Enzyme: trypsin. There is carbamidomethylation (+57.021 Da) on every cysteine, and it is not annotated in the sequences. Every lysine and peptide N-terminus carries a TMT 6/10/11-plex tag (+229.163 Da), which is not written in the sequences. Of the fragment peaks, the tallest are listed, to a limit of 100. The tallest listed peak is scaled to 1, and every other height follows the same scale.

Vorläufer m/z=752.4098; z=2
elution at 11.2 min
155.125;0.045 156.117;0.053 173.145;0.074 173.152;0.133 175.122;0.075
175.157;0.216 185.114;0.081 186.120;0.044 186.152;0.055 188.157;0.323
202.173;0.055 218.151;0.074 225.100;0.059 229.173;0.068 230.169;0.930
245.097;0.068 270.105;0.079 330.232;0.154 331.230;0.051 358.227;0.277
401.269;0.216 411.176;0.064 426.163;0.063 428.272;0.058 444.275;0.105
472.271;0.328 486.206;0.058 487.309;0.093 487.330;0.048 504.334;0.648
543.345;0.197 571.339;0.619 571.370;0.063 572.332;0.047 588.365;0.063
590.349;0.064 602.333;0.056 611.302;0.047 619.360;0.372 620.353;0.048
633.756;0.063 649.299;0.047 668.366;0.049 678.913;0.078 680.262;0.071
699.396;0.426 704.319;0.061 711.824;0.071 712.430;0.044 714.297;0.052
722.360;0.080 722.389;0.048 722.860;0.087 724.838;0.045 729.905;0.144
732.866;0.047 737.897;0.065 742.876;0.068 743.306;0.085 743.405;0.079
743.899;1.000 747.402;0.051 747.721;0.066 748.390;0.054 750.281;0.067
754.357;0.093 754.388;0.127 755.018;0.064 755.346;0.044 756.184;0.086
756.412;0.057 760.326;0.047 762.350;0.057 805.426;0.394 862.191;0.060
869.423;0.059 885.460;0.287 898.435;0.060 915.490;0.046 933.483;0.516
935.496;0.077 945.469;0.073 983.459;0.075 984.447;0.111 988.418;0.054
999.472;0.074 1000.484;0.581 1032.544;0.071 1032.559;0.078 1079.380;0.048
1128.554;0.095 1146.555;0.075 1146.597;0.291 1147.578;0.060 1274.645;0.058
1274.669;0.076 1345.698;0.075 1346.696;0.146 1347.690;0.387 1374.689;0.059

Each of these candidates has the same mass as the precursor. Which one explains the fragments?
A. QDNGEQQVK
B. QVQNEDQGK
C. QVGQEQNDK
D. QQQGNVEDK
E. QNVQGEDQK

Option E, QNVQGEDQK.

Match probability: 0.99
Fragment ions:
m/z 230.169: whole tag
m/z 330.232: a1
m/z 358.227: b1
m/z 444.275: a2
m/z 472.271: b2
m/z 487.309: y2-NH3
m/z 504.334: y2
m/z 543.345: a3
m/z 571.339: b3
m/z 602.333: y3-NH3
m/z 619.360: y3
m/z 699.396: b4
m/z 743.405: parent-H2O++
m/z 743.899: parent-NH3++
m/z 756.412: b5
m/z 805.426: y5
m/z 885.460: b6
m/z 933.483: y6
m/z 983.459: b7-NH3
m/z 1000.484: b7
m/z 1032.559: y7
m/z 1128.554: b8
m/z 1146.597: y8